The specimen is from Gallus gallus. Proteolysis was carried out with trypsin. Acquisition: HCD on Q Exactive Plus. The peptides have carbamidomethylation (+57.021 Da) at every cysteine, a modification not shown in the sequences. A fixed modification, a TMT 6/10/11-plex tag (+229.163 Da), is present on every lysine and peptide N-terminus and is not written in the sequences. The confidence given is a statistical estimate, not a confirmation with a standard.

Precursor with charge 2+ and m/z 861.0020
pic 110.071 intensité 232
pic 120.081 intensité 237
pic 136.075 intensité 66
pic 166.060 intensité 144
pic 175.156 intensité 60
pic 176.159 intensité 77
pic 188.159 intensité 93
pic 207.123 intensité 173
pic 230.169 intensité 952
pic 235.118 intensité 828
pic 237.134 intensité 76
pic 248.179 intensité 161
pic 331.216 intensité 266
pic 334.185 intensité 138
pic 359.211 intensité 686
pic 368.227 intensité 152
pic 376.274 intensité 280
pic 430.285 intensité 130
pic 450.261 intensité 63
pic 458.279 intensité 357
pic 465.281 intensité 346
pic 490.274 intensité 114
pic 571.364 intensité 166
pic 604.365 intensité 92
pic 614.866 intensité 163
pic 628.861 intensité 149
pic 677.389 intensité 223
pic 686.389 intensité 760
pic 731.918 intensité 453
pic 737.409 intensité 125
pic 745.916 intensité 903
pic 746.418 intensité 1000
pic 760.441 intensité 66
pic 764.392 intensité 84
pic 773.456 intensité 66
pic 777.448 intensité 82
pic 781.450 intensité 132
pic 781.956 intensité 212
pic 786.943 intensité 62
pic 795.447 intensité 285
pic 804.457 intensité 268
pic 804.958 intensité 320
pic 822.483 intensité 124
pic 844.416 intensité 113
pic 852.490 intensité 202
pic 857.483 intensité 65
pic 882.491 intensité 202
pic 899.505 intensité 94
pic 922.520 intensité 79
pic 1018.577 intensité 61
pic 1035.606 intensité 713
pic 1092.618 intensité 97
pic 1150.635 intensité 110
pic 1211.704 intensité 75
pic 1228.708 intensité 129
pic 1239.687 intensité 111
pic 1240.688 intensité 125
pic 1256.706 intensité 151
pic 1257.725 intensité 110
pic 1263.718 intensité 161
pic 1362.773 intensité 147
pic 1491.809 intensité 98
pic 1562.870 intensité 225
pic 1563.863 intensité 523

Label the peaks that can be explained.
mz,ion
110.071,imm(H)
120.081,imm(F)
207.123,internal PH-CO
230.169,intact tag
235.118,internal PH
237.134,internal HV
331.216,a_1
334.185,internal PHV
359.211,b_1
368.227,y_3
430.285,a_2
450.261,b_6++
458.279,b_2
465.281,y_4
490.274,b_7-NH3++
571.364,b_3
628.861,b_9++
677.389,b_10++
686.389,b_4
737.409,b_11-NH3++
745.916,b_11++
746.418,b_11++ iso1
786.943,b_12-NH3++
795.447,b_12++
822.483,y_7
852.490,p-NH3++
882.491,b_6-NH3
899.505,b_6
1018.577,y_9-NH3
1035.606,y_9
1092.618,b_8-NH3
1150.635,y_10
1239.687,b_9-NH3
1240.688,b_9-NH3 iso1
1256.706,b_9
1263.718,y_11
1362.773,y_12

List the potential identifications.
EVLDGRPLFPHVL
How sure: almost certain

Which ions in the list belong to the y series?
y3, y4, y7, y9, y10, y11 and y12.

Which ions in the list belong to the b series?
b1, b2, b3, b4, b6, b9, b10, b11 and b12.

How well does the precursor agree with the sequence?
Compared with the calculated m/z (861.0010), the error amounts to +1.1 ppm.